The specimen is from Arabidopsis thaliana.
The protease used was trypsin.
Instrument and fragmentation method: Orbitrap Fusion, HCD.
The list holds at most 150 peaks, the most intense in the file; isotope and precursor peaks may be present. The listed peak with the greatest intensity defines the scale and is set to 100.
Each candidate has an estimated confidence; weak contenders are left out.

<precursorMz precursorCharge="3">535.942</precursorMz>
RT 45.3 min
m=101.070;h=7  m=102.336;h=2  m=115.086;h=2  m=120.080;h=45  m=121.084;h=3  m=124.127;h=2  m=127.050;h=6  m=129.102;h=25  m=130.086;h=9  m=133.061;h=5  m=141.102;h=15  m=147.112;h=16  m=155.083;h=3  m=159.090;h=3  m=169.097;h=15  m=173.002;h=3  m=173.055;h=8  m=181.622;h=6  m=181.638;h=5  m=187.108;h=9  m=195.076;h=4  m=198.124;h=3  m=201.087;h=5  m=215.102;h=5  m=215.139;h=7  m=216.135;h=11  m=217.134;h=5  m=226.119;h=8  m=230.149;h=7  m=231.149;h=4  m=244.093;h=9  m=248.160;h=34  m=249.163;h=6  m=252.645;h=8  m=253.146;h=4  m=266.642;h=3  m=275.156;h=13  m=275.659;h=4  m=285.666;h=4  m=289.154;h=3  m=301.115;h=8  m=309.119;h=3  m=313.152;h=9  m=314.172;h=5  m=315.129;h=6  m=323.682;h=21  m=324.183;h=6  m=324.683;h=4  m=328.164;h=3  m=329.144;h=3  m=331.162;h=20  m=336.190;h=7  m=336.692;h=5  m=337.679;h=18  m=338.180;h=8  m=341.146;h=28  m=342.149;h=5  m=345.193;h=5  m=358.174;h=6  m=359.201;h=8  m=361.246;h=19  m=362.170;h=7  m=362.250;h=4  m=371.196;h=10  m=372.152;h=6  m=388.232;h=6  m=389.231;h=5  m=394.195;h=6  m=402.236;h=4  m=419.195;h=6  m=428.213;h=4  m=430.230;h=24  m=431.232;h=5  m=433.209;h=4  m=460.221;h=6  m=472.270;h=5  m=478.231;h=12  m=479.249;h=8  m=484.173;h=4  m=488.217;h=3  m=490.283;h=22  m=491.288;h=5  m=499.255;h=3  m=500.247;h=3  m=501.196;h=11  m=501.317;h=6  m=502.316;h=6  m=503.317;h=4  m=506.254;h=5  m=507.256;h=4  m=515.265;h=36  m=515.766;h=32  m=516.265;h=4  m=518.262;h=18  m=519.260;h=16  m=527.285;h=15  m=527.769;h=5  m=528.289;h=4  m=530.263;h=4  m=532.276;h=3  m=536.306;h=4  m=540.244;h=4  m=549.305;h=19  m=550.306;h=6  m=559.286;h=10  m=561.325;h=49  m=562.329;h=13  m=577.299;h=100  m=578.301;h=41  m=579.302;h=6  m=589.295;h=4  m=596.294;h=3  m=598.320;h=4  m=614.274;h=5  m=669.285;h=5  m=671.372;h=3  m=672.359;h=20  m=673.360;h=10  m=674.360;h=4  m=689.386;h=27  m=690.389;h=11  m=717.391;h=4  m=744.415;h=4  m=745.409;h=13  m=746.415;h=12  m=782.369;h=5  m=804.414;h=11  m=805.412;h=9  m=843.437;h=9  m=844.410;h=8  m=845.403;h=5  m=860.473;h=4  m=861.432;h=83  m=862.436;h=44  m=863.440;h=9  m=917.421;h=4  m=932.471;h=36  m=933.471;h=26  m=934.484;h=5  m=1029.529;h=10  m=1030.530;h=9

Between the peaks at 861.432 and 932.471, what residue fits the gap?
The residue mass of alanine (A) is 71.037, which matches the gap of 71.039.

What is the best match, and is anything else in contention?
SKDVFPAGDQAEITK
Estimated confidence: firm
Runners-up: nothing close

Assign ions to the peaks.
577.299,b5+
861.432,y8+
561.325,y5+
120.080,Imm-F
862.436,y8+ isotope
578.301,b5+ isotope
932.471,y9+
515.265,y10++
248.160,y2+
515.766,y10++ isotope
341.146,PAGD internal
689.386,y6+
933.471,y9+ isotope
129.102,y1-H2O+
430.230,b4+
490.283,y4+
331.162,b3+
672.359,y6-NH3+
361.246,y3+
549.305,a5+
337.679,b6++
147.112,y1+
141.102,PA-CO internal
169.097,PA internal
562.329,y5+ isotope
216.135,b2+
690.389,y6+ isotope
804.414,y7+
559.286,b5-H2O+
673.360,y6-NH3+ isotope
1029.529,y10+
1030.530,y10+ isotope
244.093,DQ internal
805.412,y7+ isotope
187.108,DV-CO internal
130.086,y1-NH3+
313.152,b3-H2O+
863.440,y8+ 2nd isotope
844.410,y8-NH3+
338.180,b6++ isotope
301.115,GDQ internal
173.055,GD internal
226.119,PAG internal
215.139,IT internal
362.170,DVF internal
101.070,Imm-Q
230.149,y2-H2O+
336.190,y6-H2O++
372.152,AGDQ internal
249.163,y2+ isotope
579.302,b5+ 2nd isotope
550.306,a5+ isotope
315.129,DQA internal
394.195,y7-NH3++
431.232,b4+ isotope
491.288,y4+ isotope
506.254,y10-H2O++
345.193,y6++
201.087,AE internal
472.270,y4-H2O+
314.172,AEI internal
336.692,y6-H2O++ isotope
342.149,PAGD internal isotope
215.102,DV internal
516.265,y10++ 2nd isotope
362.250,y3+ isotope
540.244,PAGDQA internal
402.236,a4+
674.360,y6-NH3+ 2nd isotope
530.263,p-NH3+++
671.372,y6-H2O+
329.144,QAE internal
198.124,b2-H2O+
121.084,Imm-F isotope
289.154,b5++